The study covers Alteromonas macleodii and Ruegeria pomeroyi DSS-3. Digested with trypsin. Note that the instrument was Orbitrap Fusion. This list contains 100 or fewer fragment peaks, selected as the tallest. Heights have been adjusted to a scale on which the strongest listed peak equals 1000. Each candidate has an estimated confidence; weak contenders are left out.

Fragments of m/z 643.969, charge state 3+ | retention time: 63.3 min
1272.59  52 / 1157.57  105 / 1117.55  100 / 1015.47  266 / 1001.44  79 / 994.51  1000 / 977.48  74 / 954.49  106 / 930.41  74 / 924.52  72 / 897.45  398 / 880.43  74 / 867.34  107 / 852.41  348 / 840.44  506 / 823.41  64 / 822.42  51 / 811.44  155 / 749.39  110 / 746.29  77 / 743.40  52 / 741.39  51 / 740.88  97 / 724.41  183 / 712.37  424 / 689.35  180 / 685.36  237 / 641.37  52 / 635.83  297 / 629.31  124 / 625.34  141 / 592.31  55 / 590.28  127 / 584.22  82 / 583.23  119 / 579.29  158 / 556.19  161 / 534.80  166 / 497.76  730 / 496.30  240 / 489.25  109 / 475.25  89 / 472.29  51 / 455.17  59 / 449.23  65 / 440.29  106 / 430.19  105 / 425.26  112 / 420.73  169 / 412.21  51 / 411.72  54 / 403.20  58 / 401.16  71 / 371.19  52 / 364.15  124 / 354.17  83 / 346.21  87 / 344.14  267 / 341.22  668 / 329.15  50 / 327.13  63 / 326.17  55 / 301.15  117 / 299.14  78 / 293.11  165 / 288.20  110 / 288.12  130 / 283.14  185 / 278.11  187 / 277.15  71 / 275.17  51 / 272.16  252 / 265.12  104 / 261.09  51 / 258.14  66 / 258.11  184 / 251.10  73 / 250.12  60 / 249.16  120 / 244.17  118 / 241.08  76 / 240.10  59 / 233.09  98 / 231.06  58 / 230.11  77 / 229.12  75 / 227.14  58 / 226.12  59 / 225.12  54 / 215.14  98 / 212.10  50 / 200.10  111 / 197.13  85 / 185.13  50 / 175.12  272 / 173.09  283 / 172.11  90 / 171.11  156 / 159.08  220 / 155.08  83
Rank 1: TAQELDDYPGQSEAHLR [secure]
Formula: C81H124N24O31 | Calculated mass: 1928.8864 Da | Matched intensity: 44% | Bond coverage: 13 of 16 | Observed mass: 1928.885 Da | Residues whose order the peaks leave open: T1-A2, L5-D6, G10-Q11
Marked peaks: 994.51 = y9, 497.76 = y9²⁺, 712.37 = y6, 897.45 = y8, 173.09 = b2, 175.12 = y1, 344.14 = int. LDD, 496.30 = y4, 283.14 = b3-H2O, 258.11 = int. QE, 579.29 = y10²⁺, 625.34 = y5, 288.12 = int. SEA, 301.15 = b3, 425.26 = y3, 200.10 = int. AQ, 288.20 = y2, 489.25 = y9-NH3²⁺, 430.19 = b4, 1157.57 = y10, 172.11 = int. AQ-CO, 155.08 = b2-H2O, 230.11 = int. QE-CO, 229.12 = int. LD, 880.43 = y8-NH3, 977.48 = y9-NH3, 449.23 = y8²⁺, 823.41 = y7-NH3, 240.10 = int. QE-H2O, 231.06 = int. DD, 411.72 = y7-H2O²⁺, 371.19 = int. QEL, 1272.59 = y11, 822.42 = y7-H2O, 412.21 = y7-NH3²⁺, 329.15 = int. AQE
Probable co-eluting peptide: SAIYYVDEAQK, charge 2, m/z 643.82; its peaks: 159.08 = b2, 272.16 = b3, 275.17 = y2, 346.21 = y3, 475.25 = y4, 590.28 = y5, 689.35 = y6, 852.41 = y7, 1015.47 = y8